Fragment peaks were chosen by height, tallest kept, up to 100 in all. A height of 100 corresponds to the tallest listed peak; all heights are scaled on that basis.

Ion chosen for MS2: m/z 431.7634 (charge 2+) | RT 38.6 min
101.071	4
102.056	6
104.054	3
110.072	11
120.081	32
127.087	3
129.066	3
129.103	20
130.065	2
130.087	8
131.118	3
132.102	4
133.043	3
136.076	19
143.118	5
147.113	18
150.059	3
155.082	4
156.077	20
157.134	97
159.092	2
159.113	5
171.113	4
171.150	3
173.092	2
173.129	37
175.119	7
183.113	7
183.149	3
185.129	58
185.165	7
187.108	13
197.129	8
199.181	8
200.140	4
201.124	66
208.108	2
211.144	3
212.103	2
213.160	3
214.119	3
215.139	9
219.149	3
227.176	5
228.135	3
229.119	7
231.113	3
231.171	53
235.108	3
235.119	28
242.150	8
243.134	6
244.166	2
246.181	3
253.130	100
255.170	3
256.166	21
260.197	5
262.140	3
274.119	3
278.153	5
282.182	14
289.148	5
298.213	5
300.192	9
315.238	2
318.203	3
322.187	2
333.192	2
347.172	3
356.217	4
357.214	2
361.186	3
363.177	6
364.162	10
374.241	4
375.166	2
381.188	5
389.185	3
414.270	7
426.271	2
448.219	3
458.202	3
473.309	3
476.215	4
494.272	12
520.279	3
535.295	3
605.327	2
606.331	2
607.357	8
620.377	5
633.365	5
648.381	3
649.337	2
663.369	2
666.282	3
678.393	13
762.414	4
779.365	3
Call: ALAILQPH (confidence 99%)
Chemical formula: C40H67N11O10
Calculated mass: 861.5072 Da
Error: +5.8 ppm
Matched intensity: 42%
Backbone bonds with an ion: 6 of 7
Peak labels: y1 156.077, y2 253.130, y3 381.188, y4 494.272, y5 607.357, y6 678.393, b2 185.129, b3 256.166, y2-H2O 235.119, y3-H2O 363.177, y3-NH3 364.162, a2 157.134, internal LAI 298.213, internal AILQ 426.271, Q immonium 101.071, H immonium 110.072

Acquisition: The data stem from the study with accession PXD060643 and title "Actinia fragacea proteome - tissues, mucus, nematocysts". The analysed material came from Actinia fragacea. Recorded for this sample: extract: SDT buffer protein extract, trypsin digest. Digest: trypsin. Tandem mass spectra were obtained on Q Exactive HF by means of HCD fragmentation.